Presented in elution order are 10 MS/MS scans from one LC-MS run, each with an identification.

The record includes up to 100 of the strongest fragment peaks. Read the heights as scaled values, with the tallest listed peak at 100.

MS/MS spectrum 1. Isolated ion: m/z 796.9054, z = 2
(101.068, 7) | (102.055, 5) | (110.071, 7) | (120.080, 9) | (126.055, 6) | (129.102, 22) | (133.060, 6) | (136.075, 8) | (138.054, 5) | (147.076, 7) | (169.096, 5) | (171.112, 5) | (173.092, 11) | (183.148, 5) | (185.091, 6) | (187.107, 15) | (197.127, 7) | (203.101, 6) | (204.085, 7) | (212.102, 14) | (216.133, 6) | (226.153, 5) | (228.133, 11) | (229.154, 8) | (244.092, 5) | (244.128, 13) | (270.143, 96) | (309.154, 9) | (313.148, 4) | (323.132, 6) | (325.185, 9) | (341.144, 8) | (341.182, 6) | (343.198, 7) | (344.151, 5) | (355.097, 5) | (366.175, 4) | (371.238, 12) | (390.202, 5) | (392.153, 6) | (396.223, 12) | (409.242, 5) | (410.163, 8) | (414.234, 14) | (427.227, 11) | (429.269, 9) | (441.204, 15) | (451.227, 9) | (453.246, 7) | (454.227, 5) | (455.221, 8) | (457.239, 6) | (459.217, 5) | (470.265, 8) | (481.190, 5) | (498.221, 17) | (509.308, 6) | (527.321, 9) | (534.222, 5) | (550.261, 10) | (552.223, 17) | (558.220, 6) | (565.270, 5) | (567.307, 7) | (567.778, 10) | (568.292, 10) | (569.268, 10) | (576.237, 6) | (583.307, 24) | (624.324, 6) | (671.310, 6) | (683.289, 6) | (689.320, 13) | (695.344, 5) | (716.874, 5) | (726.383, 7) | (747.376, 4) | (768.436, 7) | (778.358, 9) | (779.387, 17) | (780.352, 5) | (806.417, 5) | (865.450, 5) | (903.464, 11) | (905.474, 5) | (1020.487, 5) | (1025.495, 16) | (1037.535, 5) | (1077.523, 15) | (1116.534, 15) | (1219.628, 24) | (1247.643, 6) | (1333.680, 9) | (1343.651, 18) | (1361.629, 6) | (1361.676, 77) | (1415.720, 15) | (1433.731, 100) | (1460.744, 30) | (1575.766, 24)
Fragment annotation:
mz,ion
110.071,imm(H)
133.060,y1
212.102,a3
313.148,a4
323.132,b4-H2O
341.144,b4
410.163,b5-H2O
414.234,internal TSKP
567.778,b12^2
624.324,b13^2
903.464,b9
1037.535,y10
1077.523,b11
1116.534,b12-H2O
1247.643,b13
1333.680,a14
1361.676,b14
1460.744,b15
Top candidate: [Gln->pyro-Glu]-QAGTSKPLHSSGINVN
Confidence: 99%
Mods: cyclisation to pyroglutamate on the N-terminus; Mass error: +0.5 ppm; Explained intensity: 22%; Source protein: Caprin-1 (Caprin1, Q60865); Location: 492-507; Organism: Mus musculus; Observed mass: 1591.796 Da

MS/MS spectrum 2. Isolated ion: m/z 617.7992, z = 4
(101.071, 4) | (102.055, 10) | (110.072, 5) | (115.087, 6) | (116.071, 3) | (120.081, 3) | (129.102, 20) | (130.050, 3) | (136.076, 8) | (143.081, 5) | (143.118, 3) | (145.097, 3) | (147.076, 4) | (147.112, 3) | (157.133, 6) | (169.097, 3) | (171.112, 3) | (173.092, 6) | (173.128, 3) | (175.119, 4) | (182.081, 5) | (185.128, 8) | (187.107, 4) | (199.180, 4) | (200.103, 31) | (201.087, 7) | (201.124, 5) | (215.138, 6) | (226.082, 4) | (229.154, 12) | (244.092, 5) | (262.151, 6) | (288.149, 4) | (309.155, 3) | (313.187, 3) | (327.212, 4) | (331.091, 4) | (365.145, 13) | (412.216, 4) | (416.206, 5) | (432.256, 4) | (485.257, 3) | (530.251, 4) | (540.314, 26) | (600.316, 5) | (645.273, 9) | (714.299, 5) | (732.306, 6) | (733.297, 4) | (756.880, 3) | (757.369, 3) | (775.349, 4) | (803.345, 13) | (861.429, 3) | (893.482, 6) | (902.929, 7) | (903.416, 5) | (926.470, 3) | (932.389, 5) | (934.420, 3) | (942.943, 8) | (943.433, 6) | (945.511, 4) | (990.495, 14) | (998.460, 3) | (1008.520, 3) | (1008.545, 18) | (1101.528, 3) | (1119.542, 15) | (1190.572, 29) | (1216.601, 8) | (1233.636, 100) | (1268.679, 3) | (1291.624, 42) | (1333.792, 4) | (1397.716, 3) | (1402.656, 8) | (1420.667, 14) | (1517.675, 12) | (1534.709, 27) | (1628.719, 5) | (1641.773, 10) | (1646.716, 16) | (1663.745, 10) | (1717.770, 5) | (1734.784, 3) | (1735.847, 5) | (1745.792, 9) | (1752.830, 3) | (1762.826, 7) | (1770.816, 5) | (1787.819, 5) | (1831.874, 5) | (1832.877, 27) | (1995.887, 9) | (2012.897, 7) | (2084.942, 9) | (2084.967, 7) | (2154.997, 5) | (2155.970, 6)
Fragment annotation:
mz,ion
101.071,imm(Q)
102.055,imm(E)
110.072,imm(H)
129.102,y1-H2O
136.076,imm(Y)
147.112,y1
200.103,b2
262.151,y5-NH3^2
313.187,b3
540.314,y5
756.880,y13^2
934.420,y16-NH3^2
942.943,y16^2
945.511,y8
998.460,y17-H2O^2
1190.572,y21-NH3^2
1268.679,y11
1397.716,y12
1641.773,y14
1752.830,y15-H2O
1770.816,y15
1995.887,y17-H2O
2084.942,y18
2155.970,y19
Top candidate: AQIAAENEEDEHSVNYKPPAQK
Confidence: 99%
Mods: none; Mass error: +2.5 ppm; Explained intensity: 25%; Source protein: Rho GDP-dissociation inhibitor 1 (Arhgdia, Q99PT1); Location: 12-33; Organism: Mus musculus; Observed mass: 2467.168 Da

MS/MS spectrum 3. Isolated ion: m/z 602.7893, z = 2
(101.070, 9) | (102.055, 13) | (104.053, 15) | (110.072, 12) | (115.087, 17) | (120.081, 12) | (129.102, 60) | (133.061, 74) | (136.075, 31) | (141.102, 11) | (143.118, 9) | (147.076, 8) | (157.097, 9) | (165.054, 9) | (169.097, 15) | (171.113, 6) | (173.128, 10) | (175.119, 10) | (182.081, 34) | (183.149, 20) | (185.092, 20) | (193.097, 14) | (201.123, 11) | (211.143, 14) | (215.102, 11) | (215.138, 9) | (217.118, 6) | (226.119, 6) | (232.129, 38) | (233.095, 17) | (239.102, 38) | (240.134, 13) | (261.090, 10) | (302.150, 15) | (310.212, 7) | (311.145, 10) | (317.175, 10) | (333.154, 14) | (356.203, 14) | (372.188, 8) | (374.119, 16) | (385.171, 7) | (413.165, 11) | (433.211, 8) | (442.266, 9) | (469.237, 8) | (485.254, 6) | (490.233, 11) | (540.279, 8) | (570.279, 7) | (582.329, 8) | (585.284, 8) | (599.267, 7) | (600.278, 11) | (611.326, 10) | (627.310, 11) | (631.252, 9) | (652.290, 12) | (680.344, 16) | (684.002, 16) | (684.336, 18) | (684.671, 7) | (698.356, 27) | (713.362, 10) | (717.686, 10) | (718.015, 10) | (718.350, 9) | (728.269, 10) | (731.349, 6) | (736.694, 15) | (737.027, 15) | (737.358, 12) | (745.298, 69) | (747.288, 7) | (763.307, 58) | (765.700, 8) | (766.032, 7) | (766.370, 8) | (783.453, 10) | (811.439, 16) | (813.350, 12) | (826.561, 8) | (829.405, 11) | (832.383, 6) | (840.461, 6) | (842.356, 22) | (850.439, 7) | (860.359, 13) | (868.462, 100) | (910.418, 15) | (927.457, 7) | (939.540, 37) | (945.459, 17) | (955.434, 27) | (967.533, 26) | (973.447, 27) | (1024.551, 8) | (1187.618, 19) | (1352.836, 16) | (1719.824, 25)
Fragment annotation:
mz,ion
102.055,a1
104.053,imm(M)
133.061,y1
215.102,y2-NH3
232.129,y2
233.095,a2
261.090,b2
310.212,internal PLV
372.188,internal KEN
374.119,b3-H2O
442.266,y4
469.237,internal KENP
631.252,b5-H2O
745.298,b6-H2O
763.307,b6
842.356,b7-H2O
860.359,b7
927.457,y8-NH3
955.434,b8-H2O
973.447,b8
Top candidate: EMMKENPLVN
Confidence: 99%
Mods: none; Mass error: +1.1 ppm; Explained intensity: 28%; Source protein: Sulfotransferase 1B1 (Sult1b1, Q9QWG7); Location: 231-240; Organism: Mus musculus; Observed mass: 1203.564 Da

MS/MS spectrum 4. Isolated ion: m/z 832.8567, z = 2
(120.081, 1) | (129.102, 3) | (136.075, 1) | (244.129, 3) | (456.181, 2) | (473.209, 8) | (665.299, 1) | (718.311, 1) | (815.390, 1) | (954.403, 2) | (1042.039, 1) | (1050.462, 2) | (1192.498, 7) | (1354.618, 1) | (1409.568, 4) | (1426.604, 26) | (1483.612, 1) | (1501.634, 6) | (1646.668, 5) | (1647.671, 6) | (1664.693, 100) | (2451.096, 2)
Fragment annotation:
mz,ion
120.081,imm(F)
136.075,imm(Y)
456.181,b5-NH3
473.209,b5
954.403,y10-H2O
1050.462,b11
1192.498,y12
1409.568,b15-NH3
1426.604,b15
1483.612,b16
1664.693,p
Top candidate: RGGSDGYGSGRGFGDGY
Confidence: 90%
Mods: none; Mass error: +0.8 ppm; Explained intensity: 83%; Source protein: Heterogeneous nuclear ribonucleoproteins A2/B1 (Hnrnpa2b1, O88569); Location: 228-244; Organism: Mus musculus; Observed mass: 1663.699 Da

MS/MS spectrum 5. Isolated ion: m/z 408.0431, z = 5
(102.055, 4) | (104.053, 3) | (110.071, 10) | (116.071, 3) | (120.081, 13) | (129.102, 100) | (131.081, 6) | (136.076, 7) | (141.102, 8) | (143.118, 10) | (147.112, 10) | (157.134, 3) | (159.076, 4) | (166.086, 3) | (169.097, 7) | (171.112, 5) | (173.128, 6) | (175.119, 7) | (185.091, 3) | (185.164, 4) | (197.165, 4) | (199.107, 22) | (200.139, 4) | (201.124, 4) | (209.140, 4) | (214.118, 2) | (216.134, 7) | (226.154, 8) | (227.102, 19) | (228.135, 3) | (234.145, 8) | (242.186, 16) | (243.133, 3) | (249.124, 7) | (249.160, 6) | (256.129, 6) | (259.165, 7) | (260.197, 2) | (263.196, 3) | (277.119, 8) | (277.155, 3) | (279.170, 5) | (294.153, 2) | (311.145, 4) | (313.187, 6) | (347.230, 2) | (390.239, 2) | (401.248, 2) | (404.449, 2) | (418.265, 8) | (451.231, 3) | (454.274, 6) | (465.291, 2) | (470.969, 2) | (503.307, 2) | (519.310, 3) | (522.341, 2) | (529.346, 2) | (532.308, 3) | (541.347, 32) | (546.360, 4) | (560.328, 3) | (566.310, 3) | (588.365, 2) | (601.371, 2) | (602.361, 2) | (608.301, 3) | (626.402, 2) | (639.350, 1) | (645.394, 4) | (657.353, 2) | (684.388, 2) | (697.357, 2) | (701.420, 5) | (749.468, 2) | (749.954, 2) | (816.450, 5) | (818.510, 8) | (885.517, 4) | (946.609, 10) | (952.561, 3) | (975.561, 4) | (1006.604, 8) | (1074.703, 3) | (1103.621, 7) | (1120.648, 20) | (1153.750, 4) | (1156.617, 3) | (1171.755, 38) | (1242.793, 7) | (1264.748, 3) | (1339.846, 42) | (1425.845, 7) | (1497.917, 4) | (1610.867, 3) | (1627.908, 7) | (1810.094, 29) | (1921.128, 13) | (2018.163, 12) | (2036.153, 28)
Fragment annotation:
mz,ion
102.055,imm(E)
129.102,y1-H2O
147.112,y1
199.107,a2
201.124,y4-NH3^2
216.134,y2-H2O
227.102,b2
234.145,y2
256.129,internal SAP
313.187,internal PSK
347.230,y3
401.248,y8-NH3^2
418.265,y4
465.291,y9-NH3^2
470.969,y14^3
522.341,internal PAPKK
529.346,y10-NH3^2
546.360,y5
608.301,b6-H2O
626.402,internal PKKGSK
697.357,b7
749.468,y15^2
818.510,y8
946.609,y9
1074.703,y10
1153.750,y11-H2O
1171.755,y11
1242.793,y12
1339.846,y13
1497.917,y15
1810.094,y18
1921.128,y19-H2O
Top candidate: PEPSKSAPAPKKGSKKAISK
Confidence: 99%
Mods: none; Mass error: +0.1 ppm; Explained intensity: 49%; Source protein: Histone H2B type 1-B (H2bc3, Q64475); Location: 2-21; Organism: Mus musculus; Observed mass: 2035.179 Da

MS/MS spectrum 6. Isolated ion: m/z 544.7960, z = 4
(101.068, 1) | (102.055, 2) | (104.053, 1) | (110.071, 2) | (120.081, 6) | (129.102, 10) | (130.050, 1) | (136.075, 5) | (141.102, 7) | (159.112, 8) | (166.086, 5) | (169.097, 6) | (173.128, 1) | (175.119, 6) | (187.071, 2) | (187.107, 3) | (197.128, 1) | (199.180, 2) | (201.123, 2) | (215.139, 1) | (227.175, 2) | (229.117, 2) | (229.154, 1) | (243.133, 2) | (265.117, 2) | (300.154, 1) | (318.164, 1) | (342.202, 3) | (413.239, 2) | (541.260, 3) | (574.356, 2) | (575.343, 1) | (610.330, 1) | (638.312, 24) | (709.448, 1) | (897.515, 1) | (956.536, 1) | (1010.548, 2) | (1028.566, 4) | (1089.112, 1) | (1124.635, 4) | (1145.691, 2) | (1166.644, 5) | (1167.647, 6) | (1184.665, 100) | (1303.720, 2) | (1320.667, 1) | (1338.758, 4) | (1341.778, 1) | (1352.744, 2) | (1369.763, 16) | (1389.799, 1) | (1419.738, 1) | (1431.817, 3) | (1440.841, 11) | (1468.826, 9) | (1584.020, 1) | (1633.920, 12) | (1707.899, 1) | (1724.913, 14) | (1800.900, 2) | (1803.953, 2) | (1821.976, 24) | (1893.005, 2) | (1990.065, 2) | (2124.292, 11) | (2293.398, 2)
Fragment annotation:
mz,ion
102.055,imm(E)
104.053,imm(M)
159.112,a2
169.097,b2-H2O
175.119,y1
187.107,b2
197.128,internal VP
201.123,internal LD-CO
229.117,internal LD
541.260,internal PSQLD
575.343,y4
610.330,internal PRQVE
638.312,internal PPSQLD
1166.644,y9-H2O
1167.647,y9-NH3
1184.665,y9
1707.899,y14-NH3
1724.913,y14
1803.953,y15-H2O
1821.976,y15
1893.005,y16
1990.065,y17
Top candidate: SVPAPPSQLDPRQVEMIRR
Confidence: 90%
Mods: none; Mass error: -1.5 ppm; Explained intensity: 58%; Source protein: Protein phosphatase 1 regulatory subunit 1B (Ppp1r1b, Q60829); Location: 12-30; Organism: Mus musculus; Observed mass: 2175.155 Da

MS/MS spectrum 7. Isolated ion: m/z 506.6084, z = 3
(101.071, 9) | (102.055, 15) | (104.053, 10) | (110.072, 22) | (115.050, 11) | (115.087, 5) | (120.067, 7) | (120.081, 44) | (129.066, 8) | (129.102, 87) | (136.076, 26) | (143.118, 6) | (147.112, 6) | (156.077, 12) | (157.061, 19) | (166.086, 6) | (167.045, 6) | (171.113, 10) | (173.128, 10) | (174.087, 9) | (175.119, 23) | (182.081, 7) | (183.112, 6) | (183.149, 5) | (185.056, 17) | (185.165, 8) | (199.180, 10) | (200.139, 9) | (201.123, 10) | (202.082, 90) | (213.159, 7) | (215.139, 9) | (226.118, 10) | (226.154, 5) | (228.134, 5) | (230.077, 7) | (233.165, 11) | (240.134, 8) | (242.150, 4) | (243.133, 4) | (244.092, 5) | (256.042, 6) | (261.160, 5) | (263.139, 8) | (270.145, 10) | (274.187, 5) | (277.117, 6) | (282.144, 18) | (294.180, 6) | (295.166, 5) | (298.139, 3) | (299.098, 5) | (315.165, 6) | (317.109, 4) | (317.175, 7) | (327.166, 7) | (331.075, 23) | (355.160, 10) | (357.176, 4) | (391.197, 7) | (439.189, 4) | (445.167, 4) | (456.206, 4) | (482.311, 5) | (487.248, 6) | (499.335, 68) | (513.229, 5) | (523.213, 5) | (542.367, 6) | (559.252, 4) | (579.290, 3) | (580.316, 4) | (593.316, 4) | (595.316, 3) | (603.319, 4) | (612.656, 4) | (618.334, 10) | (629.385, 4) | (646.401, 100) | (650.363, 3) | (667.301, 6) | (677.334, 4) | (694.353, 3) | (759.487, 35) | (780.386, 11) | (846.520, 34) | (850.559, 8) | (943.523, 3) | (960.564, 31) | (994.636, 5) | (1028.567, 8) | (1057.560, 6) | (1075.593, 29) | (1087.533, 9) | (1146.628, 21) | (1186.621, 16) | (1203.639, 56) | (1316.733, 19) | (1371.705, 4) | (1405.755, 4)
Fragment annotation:
mz,ion
101.071,internal GA-CO
120.081,imm(F)
129.066,internal GA
143.118,internal LG-CO
171.113,internal LG
173.128,internal SI-CO
174.087,a2
175.119,y1
183.112,internal SI-H2O
185.056,b2-NH3
200.139,internal NL-CO
201.123,internal SI
202.082,b2
226.154,internal PK
228.134,internal NL
230.077,internal DN
233.165,internal IF-CO
242.150,internal LGA
244.092,internal GAD
261.160,internal IF
274.187,y2
298.139,b3-NH3
299.098,internal DNS-H2O
315.165,b3
317.109,internal DNS
355.160,b4-NH3
357.176,internal LGAD
482.311,y4-NH3
499.335,y4
646.401,y5
759.487,y6
846.520,y7
960.564,y8
1075.593,y9
1146.628,y10
1186.621,y11-NH3
1203.639,y11
1316.733,y12
Top candidate: SNLGADNSIFPKVR
Confidence: 99%
Mods: none; Mass error: +2.4 ppm; Explained intensity: 57%; Source protein: Mucin-13 (Muc13, P19467); Location: 538-551; Organism: Mus musculus; Observed mass: 1516.803 Da

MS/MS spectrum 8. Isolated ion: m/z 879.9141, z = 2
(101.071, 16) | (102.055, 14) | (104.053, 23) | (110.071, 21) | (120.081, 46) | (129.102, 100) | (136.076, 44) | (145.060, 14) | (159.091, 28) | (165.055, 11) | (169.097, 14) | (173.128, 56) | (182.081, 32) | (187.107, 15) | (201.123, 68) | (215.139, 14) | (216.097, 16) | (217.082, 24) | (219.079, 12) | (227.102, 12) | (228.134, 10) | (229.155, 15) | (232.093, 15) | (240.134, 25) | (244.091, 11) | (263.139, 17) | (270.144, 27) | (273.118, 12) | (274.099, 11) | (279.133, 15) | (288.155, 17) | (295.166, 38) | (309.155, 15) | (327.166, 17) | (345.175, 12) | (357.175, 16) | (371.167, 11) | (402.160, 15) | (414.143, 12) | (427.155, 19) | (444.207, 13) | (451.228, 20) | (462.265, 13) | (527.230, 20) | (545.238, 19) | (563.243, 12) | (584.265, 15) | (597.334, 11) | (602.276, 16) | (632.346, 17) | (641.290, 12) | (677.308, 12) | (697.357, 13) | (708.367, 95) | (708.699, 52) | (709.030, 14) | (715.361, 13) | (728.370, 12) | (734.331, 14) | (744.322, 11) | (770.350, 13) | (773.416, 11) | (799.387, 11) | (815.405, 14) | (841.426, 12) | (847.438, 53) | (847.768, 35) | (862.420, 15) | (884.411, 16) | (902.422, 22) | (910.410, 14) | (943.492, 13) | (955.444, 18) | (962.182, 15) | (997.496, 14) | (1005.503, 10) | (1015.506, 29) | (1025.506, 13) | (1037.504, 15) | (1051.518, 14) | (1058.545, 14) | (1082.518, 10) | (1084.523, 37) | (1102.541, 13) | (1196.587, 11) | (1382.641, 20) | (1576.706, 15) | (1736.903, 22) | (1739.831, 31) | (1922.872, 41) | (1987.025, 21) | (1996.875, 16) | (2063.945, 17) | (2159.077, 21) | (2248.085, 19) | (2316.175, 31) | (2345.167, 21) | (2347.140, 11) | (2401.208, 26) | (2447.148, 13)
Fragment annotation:
mz,ion
101.071,imm(Q)
104.053,imm(M)
136.076,imm(Y)
173.128,a2
182.081,y1
201.123,b2
232.093,internal SGS
270.144,b3-H2O
273.118,internal SQG
288.155,b3
295.166,y2
345.175,internal SGSL
357.175,b4-H2O
444.207,b5-H2O
677.308,b7
734.331,b8
744.322,y7
884.411,b10-H2O
902.422,b10
997.496,b11-H2O
1015.506,b11
1025.506,y10
1082.518,y11
1084.523,b12-H2O
1102.541,b12
Top candidate: SLSSSSQGPALSMSGSLY
Confidence: 99%
Mods: none; Mass error: -0.3 ppm; Explained intensity: 28%; Source protein: Keratin, type I cytoskeletal 20 (Krt20, Q9D312); Location: 11-28; Organism: Mus musculus; Observed mass: 1757.814 Da

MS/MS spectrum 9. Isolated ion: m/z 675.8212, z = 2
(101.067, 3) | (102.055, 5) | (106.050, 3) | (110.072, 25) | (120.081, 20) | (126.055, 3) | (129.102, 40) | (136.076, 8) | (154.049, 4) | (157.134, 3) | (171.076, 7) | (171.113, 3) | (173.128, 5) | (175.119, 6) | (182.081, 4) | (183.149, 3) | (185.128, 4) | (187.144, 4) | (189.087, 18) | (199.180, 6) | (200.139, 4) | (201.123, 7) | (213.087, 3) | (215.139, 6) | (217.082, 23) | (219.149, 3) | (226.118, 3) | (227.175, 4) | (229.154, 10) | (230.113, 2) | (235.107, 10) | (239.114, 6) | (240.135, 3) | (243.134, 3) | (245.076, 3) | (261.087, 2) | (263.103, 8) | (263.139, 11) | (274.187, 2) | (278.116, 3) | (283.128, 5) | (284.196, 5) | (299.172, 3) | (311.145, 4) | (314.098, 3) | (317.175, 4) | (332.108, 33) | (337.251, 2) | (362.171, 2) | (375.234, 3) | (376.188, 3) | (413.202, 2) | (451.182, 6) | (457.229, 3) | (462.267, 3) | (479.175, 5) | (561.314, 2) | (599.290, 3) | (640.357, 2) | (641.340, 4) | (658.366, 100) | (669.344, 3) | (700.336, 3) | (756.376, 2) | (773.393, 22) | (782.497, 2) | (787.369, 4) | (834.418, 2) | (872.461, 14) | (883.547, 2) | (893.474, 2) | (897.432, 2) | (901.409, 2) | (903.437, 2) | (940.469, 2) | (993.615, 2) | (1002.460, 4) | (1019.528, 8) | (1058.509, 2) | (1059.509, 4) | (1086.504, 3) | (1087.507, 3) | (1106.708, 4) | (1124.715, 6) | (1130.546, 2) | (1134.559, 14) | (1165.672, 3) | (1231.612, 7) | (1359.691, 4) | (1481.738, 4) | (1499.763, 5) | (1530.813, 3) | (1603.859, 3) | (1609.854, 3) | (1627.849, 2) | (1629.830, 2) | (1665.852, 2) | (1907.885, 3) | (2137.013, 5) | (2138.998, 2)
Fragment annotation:
mz,ion
102.055,imm(E)
120.081,imm(F)
173.128,internal TV-CO
175.119,y1
189.087,a2
201.123,internal TV
213.087,internal DP
217.082,b2
235.107,internal DF-CO
245.076,internal ED
263.103,internal DF
274.187,y2
314.098,b3-H2O
332.108,b3
362.171,internal DFV
375.234,y3
451.182,a4
479.175,b4
561.314,y4
640.357,y5-H2O
641.340,y5-NH3
658.366,y5
773.393,y6
872.461,y7
1019.528,y8
1134.559,y9
Top candidate: SEDFVDPWTVR
Confidence: 99%
Mods: none; Mass error: +2.0 ppm; Explained intensity: 51%; Source protein: Tryptophan--tRNA ligase, cytoplasmic (Wars1, P32921); Location: 85-95; Organism: Mus musculus; Observed mass: 1349.628 Da

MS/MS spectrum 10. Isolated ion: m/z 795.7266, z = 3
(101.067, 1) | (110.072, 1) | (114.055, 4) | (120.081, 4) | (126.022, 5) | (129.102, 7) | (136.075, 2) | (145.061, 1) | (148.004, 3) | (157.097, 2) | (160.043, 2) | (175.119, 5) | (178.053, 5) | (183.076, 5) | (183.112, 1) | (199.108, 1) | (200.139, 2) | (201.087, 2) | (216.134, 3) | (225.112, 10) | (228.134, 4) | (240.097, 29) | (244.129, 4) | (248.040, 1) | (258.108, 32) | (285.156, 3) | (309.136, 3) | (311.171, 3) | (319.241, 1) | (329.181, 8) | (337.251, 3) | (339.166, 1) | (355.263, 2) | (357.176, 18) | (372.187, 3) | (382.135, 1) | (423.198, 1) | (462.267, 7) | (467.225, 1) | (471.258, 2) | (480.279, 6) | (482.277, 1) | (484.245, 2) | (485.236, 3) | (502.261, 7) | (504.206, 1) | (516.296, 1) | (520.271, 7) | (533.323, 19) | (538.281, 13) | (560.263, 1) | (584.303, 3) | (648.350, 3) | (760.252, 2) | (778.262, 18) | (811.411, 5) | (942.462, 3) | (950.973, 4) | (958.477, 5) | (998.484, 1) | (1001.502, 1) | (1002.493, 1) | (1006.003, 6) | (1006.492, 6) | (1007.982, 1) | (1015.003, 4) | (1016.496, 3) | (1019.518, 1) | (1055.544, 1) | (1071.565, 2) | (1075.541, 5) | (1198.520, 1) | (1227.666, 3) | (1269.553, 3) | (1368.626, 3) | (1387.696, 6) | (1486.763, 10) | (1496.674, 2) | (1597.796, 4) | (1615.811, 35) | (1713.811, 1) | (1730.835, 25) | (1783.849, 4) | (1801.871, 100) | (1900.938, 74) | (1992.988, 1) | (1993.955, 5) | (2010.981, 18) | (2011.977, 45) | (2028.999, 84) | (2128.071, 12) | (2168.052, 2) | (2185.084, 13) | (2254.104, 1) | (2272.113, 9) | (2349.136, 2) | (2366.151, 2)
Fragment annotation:
mz,ion
114.055,b1
120.081,imm(F)
129.102,internal GV-CO
136.075,imm(Y)
145.061,internal SG
157.097,internal GV
175.119,y1
183.076,b2-H2O
200.139,internal VQ-CO
201.087,b2
228.134,internal VQ
240.097,b3-H2O
244.129,internal SGV
258.108,b3
285.156,internal GVQ
329.181,a4
339.166,b4-H2O
357.176,b4
372.187,internal SGVQ
467.225,b5-H2O
485.236,b5
516.296,y4-NH3
533.323,y4
584.303,b6
648.350,y5
811.411,y6
942.462,y15-NH3^2
950.973,y15^2
958.477,y7
998.484,b10
1006.003,y16-H2O^2
1006.492,y16-NH3^2
1015.003,y16^2
1071.565,y8
1227.666,y9
1387.696,y10
1486.763,y11
1597.796,y12-H2O
1615.811,y12
1713.811,y13-NH3
1730.835,y13
1783.849,y14-H2O
1801.871,y14
1900.938,y15
2010.981,y16-H2O
2011.977,y16-NH3
2028.999,y16
2128.071,y17
2168.052,y18-NH3
2185.084,y18
2254.104,y19-H2O
2272.113,y19
Top candidate: [Acetyl]-ASGVQVADEVC[Carbamidomethyl]RIFYDMKVR
Confidence: 99%
Mods: acetylation on the N-terminus and carbamidomethylation on C11; Mass error: -1.6 ppm; Explained intensity: 81%; Source protein: Destrin (Dstn, Q9R0P5); Location: 2-21; Organism: Mus musculus; Observed mass: 2384.158 Da

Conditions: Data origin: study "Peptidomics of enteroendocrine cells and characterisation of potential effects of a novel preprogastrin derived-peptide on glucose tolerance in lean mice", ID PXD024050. Sampled organism(s): Mus musculus. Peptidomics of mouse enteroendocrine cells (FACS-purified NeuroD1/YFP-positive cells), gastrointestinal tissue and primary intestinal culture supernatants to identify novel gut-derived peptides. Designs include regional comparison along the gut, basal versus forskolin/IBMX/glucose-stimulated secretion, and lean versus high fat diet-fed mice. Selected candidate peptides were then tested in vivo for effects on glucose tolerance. Data were acquired on peptides that had not been treated with a protease. Measured on Q Exactive.